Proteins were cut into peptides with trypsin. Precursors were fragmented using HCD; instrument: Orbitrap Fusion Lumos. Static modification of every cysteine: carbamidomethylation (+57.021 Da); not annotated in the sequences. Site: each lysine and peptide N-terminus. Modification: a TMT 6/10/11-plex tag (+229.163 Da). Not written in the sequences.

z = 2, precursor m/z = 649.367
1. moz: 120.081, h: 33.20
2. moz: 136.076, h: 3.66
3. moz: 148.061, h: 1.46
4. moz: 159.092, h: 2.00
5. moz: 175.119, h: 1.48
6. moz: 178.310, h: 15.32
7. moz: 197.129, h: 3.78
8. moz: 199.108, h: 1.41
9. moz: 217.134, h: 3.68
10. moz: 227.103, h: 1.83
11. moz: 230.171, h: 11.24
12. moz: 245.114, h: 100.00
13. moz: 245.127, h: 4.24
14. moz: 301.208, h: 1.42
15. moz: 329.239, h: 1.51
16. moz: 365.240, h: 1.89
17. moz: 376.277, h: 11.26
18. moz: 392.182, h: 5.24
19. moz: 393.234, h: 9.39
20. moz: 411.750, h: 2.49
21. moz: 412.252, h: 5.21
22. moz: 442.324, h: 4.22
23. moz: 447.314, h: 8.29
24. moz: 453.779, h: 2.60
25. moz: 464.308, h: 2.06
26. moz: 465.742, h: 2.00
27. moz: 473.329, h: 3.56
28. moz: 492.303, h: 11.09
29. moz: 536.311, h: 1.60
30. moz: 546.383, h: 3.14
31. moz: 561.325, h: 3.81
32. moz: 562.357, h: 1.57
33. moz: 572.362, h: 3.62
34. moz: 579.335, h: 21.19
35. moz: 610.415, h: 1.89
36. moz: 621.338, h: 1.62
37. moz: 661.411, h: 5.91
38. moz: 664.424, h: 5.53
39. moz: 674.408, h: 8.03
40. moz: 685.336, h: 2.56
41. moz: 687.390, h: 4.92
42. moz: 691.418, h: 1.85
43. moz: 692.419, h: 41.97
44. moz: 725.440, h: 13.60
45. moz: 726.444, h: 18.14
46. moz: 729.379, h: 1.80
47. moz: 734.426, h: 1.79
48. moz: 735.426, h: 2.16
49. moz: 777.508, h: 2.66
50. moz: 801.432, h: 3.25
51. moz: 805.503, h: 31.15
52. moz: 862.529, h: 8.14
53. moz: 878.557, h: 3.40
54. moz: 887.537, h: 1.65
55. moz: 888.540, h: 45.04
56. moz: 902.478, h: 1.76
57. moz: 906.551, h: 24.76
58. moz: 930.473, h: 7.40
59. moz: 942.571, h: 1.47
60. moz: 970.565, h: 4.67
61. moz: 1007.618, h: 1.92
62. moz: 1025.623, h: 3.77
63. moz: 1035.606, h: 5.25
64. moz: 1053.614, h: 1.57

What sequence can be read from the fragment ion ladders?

Neutral precursor mass: 1296.719 Da, from m/z 649.367 at charge 2+.

Stepping through the y ions from the C-terminus, beginning from water plus a proton (19.018):
y1 148.061: +129.043 = E
y2 245.114: +97.053 = P
y3 392.182: +147.068 = F
Final y -> MH+: 905.54 = a stretch of undetermined residues

b series read N-terminus first; origin at a proton (1.007):
b1 393.234: +392.227 = Y with the terminal +229.16
b2 492.303: +99.069 = V
b3 579.335: +87.032 = S
b4 692.419: +113.084 = L/I
b5 805.503: +113.084 = L/I
b6 906.551: +101.048 = T
b7 1053.614: +147.063 = F
Subtracting water and the last b ion from MH+: 226.10 = perhaps E + P (order unknown)

Record: peptide YVSLLTFPE, matched; mass 1296.717 Da, calculated. Telling L from I takes more than these masses.

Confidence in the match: confident, 99%
Peak assignments:
Imm-F	120.081
Imm-Y	136.076
y1	148.061
internal-FP-CO	217.134
y2-H2O	227.103
tag ion	230.171
y2	245.114
internal-FP	245.127
a1	365.240
y3	392.182
b1	393.234
a2	464.308
b2	492.303
b3-H2O	561.325
b3	579.335
a4	664.424
b4-H2O	674.408
b4	692.419
a5	777.508
b5	805.503
a6	878.557
b6-H2O	888.540
b6	906.551
a7	1025.623
b7-H2O	1035.606
b7	1053.614